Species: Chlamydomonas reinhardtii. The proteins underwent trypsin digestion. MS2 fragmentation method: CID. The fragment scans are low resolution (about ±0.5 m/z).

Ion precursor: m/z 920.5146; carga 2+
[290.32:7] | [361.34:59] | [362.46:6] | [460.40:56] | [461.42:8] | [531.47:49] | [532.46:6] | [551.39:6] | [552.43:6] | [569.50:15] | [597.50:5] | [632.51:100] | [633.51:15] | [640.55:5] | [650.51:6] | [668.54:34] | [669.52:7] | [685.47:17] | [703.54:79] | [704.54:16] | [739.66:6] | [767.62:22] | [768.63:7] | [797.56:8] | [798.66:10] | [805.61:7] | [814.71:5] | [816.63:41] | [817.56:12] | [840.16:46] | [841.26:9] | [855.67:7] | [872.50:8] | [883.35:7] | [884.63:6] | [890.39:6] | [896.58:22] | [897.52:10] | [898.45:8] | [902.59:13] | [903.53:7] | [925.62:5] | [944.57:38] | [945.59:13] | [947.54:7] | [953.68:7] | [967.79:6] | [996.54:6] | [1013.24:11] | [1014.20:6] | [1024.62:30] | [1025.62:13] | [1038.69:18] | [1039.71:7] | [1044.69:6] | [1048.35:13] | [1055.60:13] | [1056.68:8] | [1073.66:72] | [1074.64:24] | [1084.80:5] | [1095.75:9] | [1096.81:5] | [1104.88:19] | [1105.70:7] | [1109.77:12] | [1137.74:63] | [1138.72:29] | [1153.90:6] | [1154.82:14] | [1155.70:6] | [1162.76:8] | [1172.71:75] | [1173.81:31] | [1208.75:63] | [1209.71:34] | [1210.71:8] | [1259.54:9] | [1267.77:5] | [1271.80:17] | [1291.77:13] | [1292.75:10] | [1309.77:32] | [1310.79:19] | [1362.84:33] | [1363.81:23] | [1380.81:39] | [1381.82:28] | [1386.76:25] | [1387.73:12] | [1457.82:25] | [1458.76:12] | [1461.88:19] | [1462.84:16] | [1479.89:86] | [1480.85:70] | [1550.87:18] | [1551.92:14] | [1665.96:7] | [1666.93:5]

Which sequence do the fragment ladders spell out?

The precursor at m/z 920.5146, charge 2+, has a neutral mass of 1839.015 Da.

y ladder from the C-terminus, baseline water + proton = 19.018:
y2 290.32: +271.30 = possibly D + R
y3 361.34: +71.02 = A
y4 460.40: +99.06 = V
y5 531.47: +71.07 = A
y6 632.51: +101.04 = T
y7 703.54: +71.03 = A
y8 816.63: +113.09 = L/I
y9 944.57: +127.94 = K/Q
y10 1073.66: +129.09 = E
y11 1172.71: +99.05 = V
y12 1271.80: +99.09 = V
y13 1386.76: +114.96 = D
y14 1457.82: +71.06 = A
Beyond the last y ion, up to the whole peptide (MH+): 382.20 = an unresolved gap

From a start of one proton (1.007), the b ions read from the N-terminal end:
b ion 569.50: +568.49 = an unresolved gap
b ion 668.54: +99.04 = V
b ion 767.62: +99.08 = V
b ion 896.58: +128.96 = E
b ion 1024.62: +128.04 = K/Q
b ion 1137.74: +113.12 = L/I
b ion 1208.75: +71.01 = A
b ion 1309.77: +101.02 = T
b ion 1380.81: +71.04 = A
b ion 1479.89: +99.08 = V
b ion 1550.87: +70.98 = A
b ion 1665.96: +115.09 = D
MH+ less water exceeds the last b ion by 156.05, corresponding to R

From these steps alone: [382.20]ADVVE(K/Q)LATAVADR. L stands for leucine or isoleucine, which have the same mass.

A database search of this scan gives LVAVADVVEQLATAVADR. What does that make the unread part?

382.20 Da is LVAV, whose residues add up to 382.258.
Whole peptide: calculated 1839.010 Da, measured 1839.015.

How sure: 99%
Marked peaks:
290.32 → y2+
361.34 → y3+
460.40 → y4+
531.47 → y5+
632.51 → y6+
703.54 → y7+
816.63 → y8+
944.57 → y9+
1073.66 → y10+
1172.71 → y11+
1271.80 → y12+
1386.76 → y13+
1457.82 → y14+
814.71 → y16++
569.50 → b6+
668.54 → b7+
767.62 → b8+
896.58 → b9+
1024.62 → b10+
1137.74 → b11+
1208.75 → b12+
1309.77 → b13+
1380.81 → b14+
1479.89 → b15+
1550.87 → b16+
1665.96 → b17+
685.47 → y7-H2O+
1055.60 → y10-H2O+
551.39 → b6-H2O+
552.43 → b6-NH3+
650.51 → b7-H2O+
1291.77 → b13-H2O+
1362.84 → b14-H2O+
1461.88 → b15-H2O+
640.55 → a7+
739.66 → a8+
1109.77 → a11+
362.46 → y3+ iso1
461.42 → y4+ iso1
532.46 → y5+ iso1
633.51 → y6+ iso1
669.52 → b7+ iso1
704.54 → y7+ iso1
768.63 → b8+ iso1
817.56 → y8+ iso1
897.52 → b9+ iso1
945.59 → y9+ iso1
1025.62 → b10+ iso1
1074.64 → y10+ iso1
1138.72 → b11+ iso1
1173.81 → y11+ iso1
1209.71 → b12+ iso1
1310.79 → b13+ iso1
1381.82 → b14+ iso1
1387.73 → y13+ iso1
1458.76 → y14+ iso1
1462.84 → b15-H2O+ iso1
1480.85 → b15+ iso1
1551.92 → b16+ iso1
1666.93 → b17+ iso1